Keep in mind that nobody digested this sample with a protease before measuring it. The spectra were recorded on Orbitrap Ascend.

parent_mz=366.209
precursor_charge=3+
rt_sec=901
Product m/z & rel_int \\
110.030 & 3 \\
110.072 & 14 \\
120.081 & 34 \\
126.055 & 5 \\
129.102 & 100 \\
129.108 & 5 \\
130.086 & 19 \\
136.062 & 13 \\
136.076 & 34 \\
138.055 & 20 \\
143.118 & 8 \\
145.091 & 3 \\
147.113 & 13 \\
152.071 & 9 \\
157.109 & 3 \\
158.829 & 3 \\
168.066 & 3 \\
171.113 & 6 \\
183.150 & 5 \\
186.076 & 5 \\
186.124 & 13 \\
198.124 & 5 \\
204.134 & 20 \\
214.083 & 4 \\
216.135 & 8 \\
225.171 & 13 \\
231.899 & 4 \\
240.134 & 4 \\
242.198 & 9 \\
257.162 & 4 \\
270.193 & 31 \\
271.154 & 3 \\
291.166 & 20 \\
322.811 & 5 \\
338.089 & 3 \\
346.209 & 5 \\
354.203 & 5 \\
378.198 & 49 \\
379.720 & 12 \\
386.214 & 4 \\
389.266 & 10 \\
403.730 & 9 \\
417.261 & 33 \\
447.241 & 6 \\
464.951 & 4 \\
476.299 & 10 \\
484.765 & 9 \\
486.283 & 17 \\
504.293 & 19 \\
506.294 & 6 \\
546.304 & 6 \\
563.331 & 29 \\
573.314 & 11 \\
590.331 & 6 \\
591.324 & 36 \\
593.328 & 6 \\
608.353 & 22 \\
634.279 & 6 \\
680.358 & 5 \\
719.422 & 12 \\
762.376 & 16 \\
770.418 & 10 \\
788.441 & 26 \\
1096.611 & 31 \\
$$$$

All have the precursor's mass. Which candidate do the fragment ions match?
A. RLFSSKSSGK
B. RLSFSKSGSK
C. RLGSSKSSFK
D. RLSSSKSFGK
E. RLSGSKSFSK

Choose A, RLFSSKSSGK. For the b and y ions, the match counts are 14 for A, 10 for B, 3 for C, 4 for D and 2 for E.

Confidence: 0.99
Peak labels: immonium F at 120.081; y1-H2O+ at 129.102; y1-NH3+ at 130.086; y1+ at 147.113; y2-H2O+ at 186.124; int. SK-H2O at 198.124; y2+ at 204.134; int. SK at 216.135; a2+ at 242.198; b2+ at 270.193; y3+ at 291.166; y4+ at 378.198; a3+ at 389.266; b7++ at 403.730; b3+ at 417.261; b8++ at 447.241; a4+ at 476.299; b4-H2O+ at 486.283; b4+ at 504.293; y5+ at 506.294; a5+ at 563.331; b5-H2O+ at 573.314; b5+ at 591.324; y6+ at 593.328; y7+ at 680.358; b6+ at 719.422; b7-H2O+ at 788.441; prec+ at 1096.611